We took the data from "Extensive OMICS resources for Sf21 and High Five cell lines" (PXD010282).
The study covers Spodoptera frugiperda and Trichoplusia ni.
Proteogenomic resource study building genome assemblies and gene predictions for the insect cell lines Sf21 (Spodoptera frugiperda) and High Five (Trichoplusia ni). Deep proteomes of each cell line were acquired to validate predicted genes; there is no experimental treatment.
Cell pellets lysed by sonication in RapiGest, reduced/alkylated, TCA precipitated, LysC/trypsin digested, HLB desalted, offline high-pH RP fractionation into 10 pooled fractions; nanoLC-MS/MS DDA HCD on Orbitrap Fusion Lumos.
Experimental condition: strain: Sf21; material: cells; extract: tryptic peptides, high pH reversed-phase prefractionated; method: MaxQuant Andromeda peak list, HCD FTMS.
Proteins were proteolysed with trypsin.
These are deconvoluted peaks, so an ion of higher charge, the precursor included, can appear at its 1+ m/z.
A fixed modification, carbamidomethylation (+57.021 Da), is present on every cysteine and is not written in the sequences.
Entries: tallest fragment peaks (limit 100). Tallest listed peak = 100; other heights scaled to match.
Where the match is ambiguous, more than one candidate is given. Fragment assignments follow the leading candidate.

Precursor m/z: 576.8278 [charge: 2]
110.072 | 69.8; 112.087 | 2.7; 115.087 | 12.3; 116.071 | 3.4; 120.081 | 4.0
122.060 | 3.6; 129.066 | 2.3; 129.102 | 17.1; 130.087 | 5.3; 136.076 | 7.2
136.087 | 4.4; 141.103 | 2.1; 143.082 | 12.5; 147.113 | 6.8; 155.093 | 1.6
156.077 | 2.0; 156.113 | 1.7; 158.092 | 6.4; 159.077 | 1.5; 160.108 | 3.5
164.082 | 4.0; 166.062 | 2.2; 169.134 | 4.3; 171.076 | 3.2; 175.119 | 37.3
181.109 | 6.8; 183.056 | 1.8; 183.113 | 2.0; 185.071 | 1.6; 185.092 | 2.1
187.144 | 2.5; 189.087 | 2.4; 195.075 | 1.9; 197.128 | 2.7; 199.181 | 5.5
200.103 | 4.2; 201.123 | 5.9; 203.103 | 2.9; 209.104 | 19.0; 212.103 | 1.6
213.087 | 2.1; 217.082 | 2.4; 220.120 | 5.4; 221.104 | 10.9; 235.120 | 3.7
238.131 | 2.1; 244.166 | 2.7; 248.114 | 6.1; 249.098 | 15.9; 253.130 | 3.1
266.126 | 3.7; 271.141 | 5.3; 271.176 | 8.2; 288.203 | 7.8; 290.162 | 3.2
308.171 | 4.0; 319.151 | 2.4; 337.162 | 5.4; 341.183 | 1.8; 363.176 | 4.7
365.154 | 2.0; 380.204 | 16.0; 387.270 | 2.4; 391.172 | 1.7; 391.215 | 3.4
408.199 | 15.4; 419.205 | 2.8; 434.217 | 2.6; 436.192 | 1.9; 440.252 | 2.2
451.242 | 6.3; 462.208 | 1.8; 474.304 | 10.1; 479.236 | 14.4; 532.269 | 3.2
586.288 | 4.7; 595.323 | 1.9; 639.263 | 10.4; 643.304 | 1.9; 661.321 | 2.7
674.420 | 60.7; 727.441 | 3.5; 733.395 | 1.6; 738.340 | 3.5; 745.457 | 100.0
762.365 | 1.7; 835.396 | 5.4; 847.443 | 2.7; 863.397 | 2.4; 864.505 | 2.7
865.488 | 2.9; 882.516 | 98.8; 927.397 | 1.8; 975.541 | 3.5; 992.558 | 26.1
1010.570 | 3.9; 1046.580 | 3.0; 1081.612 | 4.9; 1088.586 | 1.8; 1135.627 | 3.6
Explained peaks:
y1	175.119
y2	288.203
y3	387.270
y4	474.304
y6	674.420
y7	745.457
y8	882.516
y9	1010.570
y10	1081.612
b2	143.082
b3	271.141
b4	408.199
b5	479.236
y1-NH3	158.092
y2-NH3	271.176
y7-H2O	727.441
y8-H2O	864.505
y8-NH3	865.488
y9-H2O	992.558
b3-H2O	253.130
b4-NH3	391.172
b5-NH3	462.208
b9-H2O	847.443
a2	115.087
a4	380.204
a5	451.242
int TS-H2O	171.076
int HA-CO	181.109
int VT-H2O	183.113
int TS	189.087
int AQ	200.103
int VT	201.123
int HA	209.104
int QH-CO	238.131
int QH	266.126
int HAV	308.171
int AQH	337.162
immonium H	110.072
immonium R-NH3	112.087
Suggested sequence: AAQHAVTSVLR - 0.99
Monoisotopic mass: 1151.6411 Da
Mass error: -0.1 ppm
Matched intensity: 72%
Cleavages seen: 9 of 10
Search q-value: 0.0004
Stretches of unproven order: V6-T7